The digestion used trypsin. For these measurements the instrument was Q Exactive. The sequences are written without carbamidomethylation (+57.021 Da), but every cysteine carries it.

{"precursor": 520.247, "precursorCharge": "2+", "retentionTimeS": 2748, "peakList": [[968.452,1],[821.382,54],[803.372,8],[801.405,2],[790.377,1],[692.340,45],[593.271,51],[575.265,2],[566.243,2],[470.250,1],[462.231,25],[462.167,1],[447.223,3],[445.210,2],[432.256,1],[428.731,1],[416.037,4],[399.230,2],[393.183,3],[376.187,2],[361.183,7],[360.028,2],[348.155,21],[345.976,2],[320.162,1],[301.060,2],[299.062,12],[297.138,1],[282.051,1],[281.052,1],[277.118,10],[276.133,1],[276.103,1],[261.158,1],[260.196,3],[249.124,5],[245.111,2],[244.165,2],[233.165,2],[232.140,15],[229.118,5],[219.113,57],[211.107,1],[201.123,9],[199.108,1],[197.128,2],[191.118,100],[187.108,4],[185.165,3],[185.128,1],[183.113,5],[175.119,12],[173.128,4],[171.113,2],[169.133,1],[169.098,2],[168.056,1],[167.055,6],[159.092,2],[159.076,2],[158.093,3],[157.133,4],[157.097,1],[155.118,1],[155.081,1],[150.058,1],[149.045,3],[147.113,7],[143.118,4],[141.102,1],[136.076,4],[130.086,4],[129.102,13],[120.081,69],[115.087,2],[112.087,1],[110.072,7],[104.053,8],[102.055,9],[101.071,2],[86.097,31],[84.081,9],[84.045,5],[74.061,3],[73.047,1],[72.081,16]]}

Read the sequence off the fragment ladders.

With a charge of 2+, the precursor at m/z 520.247 amounts to 1038.479 Da as a neutral molecule.

y series read C-terminus first; origin at water plus a proton (19.018):
y1 175.119: +156.101 = R
y2 232.140: +57.021 = G
y3 361.183: +129.043 = E
y4 462.231: +101.048 = T
y5 593.271: +131.040 = M
y6 692.340: +99.069 = V
y7 821.382: +129.042 = E
y8 968.452: +147.070 = F
Last y ion to MH+: 71.03 = A

b series from the N-terminal end, starting value H+ (1.007):
b2 219.113: +218.106 = a gap, perhaps A + F
b3 348.155: +129.042 = E
b4 447.223: +99.068 = V

Spectrum assigned to AFEVMTEGR (calc. 1038.480 Da).

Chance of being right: 99%
Annotated peaks:
  191.118 a2+
  120.081 immonium F
  219.113 b2+
  821.382 y7+
  593.271 y5+
  692.340 y6+
  462.231 y4+
  348.155 b3+
  72.081 immonium V
  232.140 y2+
  175.119 y1+
  277.118 int(FE)
  102.055 immonium E
  201.123 int(EV-CO)
  803.372 y7-H2O+
  104.053 immonium M
  361.183 y3+
  229.118 int(EV)
  84.045 immonium E-H2O
  249.124 int(FE-CO)
  447.223 b4+
  74.061 immonium T
  158.093 y1-NH3+
  376.187 int(FEV)
  575.265 y5-H2O+
  297.138 y5++
  968.452 y8+
  320.162 a3+
  211.107 int(EV-H2O)
  112.087 immonium R-NH3